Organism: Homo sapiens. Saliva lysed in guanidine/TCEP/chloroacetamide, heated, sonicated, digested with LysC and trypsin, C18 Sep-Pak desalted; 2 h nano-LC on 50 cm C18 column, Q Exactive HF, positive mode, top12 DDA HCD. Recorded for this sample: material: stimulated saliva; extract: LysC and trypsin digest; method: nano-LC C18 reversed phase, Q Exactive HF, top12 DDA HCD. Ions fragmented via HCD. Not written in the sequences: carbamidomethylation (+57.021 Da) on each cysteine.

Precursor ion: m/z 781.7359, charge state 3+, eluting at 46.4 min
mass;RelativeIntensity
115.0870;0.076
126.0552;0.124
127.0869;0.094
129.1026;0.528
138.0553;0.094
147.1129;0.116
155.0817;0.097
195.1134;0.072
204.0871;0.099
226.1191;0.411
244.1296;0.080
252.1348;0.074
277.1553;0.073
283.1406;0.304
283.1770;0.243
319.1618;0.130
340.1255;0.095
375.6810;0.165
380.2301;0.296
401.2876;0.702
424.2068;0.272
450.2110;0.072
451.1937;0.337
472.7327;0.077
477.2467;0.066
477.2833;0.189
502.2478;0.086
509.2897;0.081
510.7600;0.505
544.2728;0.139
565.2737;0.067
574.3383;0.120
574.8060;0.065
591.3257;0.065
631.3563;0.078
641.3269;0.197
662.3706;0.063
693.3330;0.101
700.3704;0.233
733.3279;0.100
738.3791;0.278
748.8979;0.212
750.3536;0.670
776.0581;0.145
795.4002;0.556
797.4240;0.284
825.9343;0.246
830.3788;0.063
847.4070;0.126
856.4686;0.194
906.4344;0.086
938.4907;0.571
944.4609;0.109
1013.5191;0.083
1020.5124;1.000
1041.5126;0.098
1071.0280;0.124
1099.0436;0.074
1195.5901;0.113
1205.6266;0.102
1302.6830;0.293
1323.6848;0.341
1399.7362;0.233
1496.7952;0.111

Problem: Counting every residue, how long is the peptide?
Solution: The peptide is 24 residues long.

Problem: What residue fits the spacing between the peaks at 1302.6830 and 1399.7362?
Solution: The step is 97.0532; proline (P) has residue mass 97.0528 and matches it.

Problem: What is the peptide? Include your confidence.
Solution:
#1 [Gln->pyro-Glu]-QGGNKPQGPPPPGKPQGPPPQGDK 99%

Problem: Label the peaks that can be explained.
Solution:
147.11  y1+ +K
319.16  y3+ +GD
544.27  y5+ +PQ
641.33  y6+ +P
738.38  y7+ +P
795.40  y8+ +G
1020.51  y10+ +PQ
510.76  y10++
574.81  y11++ +K
1205.63  y12+ +G
1302.68  y13+ +P
1399.74  y14+ +P
700.37  y14++
1496.80  y15+ +P
748.90  y15++
797.42  y16++ +P
825.93  y17++ +G
938.49  y19++ +PQ
340.13  b4+
565.27  b6+ +KP
283.14  b6++
693.33  b7+ +Q
750.35  b8+ +G
375.68  b8++
847.41  b9+ +P
424.21  b9++
944.46  b10+ +P
472.73  b10++
1041.51  b11+ +P
1195.59  b13+ +PG
1323.68  b14+ +K
1099.04  b23++
129.10  y1-H2O+
244.13  y2-H2O+
906.43  y9-NH3+
502.25  y10-NH3++
450.21  b5-H2O+
451.19  b5-NH3+
733.33  b8-NH3+
830.38  b9-NH3+
1013.52  a11+
776.06  parent-NH3+++
127.09  internal-GP-CO
155.08  internal-GP
195.11  internal-PP
226.12  internal-PQ
252.13  internal-GPP
283.18  internal-PGK
380.23  internal-PPGK
477.25  internal-PQGPP
477.28  internal-PPPGK
574.34  internal-PPPPGK

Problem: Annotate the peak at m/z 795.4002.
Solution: Peak m/z 795.4002 -> y8+: the last 8 residues (GPPPQGDK), charge 1+.